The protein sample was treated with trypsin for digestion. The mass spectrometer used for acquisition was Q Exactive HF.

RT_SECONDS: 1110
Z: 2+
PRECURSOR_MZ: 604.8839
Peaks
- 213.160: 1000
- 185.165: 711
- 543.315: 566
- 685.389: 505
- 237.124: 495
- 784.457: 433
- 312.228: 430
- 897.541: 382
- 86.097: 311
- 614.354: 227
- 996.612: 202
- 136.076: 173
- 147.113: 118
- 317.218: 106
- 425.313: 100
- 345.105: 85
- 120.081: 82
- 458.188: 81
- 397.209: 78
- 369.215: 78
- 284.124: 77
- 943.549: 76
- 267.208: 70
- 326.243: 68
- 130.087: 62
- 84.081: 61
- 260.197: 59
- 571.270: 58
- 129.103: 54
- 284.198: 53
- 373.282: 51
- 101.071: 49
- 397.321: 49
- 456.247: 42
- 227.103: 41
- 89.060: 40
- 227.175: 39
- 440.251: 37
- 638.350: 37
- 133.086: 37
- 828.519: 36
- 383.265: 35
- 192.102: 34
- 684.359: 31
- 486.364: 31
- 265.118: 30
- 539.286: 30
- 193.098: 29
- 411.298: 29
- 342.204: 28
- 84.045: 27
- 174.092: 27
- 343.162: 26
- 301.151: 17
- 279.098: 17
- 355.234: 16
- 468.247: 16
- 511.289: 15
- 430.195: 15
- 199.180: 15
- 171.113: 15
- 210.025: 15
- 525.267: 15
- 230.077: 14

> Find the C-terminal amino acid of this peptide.
Lysine [K].

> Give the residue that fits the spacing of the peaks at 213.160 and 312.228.
The gap comes to 99.068. The residue that fits is valine (V), residue mass 99.068.

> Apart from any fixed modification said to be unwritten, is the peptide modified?
Modifications to report: none.

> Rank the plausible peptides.
#1 VLVLVAAPEGIK: very strong

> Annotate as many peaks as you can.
{"84.045": "imm. E-H2O", "84.081": "imm. K-NH3", "86.097": "imm. L/I", "129.103": "y1-H2O", "130.087": "y1-NH3", "147.113": "y1", "171.113": "internal-VA", "185.165": "a2", "213.160": "b2", "227.103": "internal-PE", "260.197": "y2", "284.124": "internal-PEG", "284.198": "internal-LVA", "312.228": "b3", "317.218": "y3", "326.243": "internal-LVL", "355.234": "internal-LVAA", "383.265": "internal-VLVA", "397.209": "internal-PEGI", "425.313": "b4", "543.315": "y5", "614.354": "y6", "685.389": "y7", "784.457": "y8", "897.541": "y9", "996.612": "y10"}

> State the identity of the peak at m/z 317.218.
At m/z 317.218: y3, corresponding to the last 3 residues (GIK), charge 1+.

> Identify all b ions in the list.
b2, b3 and b4.

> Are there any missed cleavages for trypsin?
No missed cleavages.